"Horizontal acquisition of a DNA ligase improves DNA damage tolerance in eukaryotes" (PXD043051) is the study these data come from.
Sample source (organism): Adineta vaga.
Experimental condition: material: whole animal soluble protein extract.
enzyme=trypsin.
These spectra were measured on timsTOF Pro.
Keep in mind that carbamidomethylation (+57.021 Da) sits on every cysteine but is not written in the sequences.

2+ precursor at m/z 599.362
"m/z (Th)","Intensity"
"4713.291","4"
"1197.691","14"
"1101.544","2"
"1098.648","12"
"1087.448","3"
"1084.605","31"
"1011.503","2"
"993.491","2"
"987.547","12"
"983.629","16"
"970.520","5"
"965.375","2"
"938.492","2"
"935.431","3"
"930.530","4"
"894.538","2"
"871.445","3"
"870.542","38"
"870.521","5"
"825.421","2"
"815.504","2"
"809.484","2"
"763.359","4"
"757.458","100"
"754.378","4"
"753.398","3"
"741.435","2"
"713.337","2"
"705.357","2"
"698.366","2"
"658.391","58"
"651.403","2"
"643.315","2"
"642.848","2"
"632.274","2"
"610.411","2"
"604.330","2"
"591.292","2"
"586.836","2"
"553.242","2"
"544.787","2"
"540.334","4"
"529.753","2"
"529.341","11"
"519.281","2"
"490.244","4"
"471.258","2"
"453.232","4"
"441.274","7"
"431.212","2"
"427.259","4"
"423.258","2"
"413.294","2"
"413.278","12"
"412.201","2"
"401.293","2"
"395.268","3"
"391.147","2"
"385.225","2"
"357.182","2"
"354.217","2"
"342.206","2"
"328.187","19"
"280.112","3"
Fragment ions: {"328.187": "b3", "401.293": "y3", "413.278": "a4", "423.258": "b4-H2O", "427.259": "y7-NH3^2", "441.274": "b4", "529.341": "y4", "540.334": "b5", "658.391": "y5", "757.458": "y6", "870.542": "y7", "983.629": "y8", "1098.648": "y9"}
Proposed peptide: VDLLVEQILR - 0.99
Theoretical neutral mass: 1196.7129 Da
Explained intensity: 63%
Backbone bonds with an ion: 7 of 9
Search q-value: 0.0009